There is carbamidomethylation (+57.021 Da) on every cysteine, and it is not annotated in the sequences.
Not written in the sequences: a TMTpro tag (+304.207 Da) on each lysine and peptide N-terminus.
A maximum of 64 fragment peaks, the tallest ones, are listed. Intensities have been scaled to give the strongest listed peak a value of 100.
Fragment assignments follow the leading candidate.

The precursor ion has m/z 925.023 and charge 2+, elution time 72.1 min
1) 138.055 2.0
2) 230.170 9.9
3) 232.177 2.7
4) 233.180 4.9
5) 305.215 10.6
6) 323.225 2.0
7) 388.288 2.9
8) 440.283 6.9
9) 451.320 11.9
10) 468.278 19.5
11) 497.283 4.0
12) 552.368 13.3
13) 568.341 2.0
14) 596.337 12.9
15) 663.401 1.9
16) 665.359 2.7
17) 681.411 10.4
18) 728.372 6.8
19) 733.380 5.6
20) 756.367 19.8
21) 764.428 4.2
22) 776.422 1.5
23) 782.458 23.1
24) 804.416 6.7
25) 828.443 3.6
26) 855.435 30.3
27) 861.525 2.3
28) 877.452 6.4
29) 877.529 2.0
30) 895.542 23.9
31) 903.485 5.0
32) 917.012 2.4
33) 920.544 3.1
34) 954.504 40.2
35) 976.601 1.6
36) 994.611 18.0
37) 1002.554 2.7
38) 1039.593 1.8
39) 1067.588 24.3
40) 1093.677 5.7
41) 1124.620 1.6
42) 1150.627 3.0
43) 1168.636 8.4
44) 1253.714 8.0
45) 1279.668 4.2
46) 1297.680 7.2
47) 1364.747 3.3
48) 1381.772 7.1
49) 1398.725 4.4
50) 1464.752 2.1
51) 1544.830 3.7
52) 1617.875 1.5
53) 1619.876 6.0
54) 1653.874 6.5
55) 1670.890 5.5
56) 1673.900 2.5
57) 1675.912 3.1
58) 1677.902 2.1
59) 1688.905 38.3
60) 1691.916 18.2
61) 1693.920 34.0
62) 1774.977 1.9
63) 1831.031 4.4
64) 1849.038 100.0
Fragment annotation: 451.320 = y1 | 552.368 = y2 | 681.411 = y3 | 782.458 = y4 | 895.542 = y5 | 994.611 = y6 | 1093.677 = y7 | 1253.714 = y8 | 1381.772 = y9 | 468.278 = b1 | 596.337 = b2 | 756.367 = b3 | 855.435 = b4 | 954.504 = b5 | 1067.588 = b6 | 1168.636 = b7 | 1297.680 = b8 | 1398.725 = b9 | 663.401 = y3-H2O | 877.529 = y5-H2O | 976.601 = y6-H2O | 1364.747 = y9-NH3 | 1150.627 = b7-H2O | 1279.668 = b8-H2O | 440.283 = a1 | 568.341 = a2 | 728.372 = a3 | 1039.593 = a6 | 1849.038 = precursor | 305.215 = tag ion
Sequence: YQCVVLTETK, confident
Mods: only the fixed ones
Formula: C70[13C]14H139N15[15N]4O24S
Matched intensity: 68%
Cleavages seen: 9 of 9
From protein: Ubiquitin-like modifier activating enzyme 6 (Uba6, A0ABK0LTY5)
Organism: Rattus norvegicus
Observed mass: 1848.031 Da
Order not fixed by the main ion series: none

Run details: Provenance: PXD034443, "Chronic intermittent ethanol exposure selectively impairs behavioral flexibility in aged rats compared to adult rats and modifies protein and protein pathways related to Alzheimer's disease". This one is from Rattus norvegicus. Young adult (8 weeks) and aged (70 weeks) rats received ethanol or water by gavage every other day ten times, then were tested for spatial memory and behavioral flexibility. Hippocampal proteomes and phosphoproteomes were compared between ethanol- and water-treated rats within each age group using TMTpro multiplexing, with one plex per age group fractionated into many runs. Experimental condition: material: hippocampus; time: young adult (8 weeks old at start); tmt mix: ethanol gavage and water gavage rats; fraction: 6. The proteins underwent trypsin digestion. The mass spectrometer was Q Exactive HF.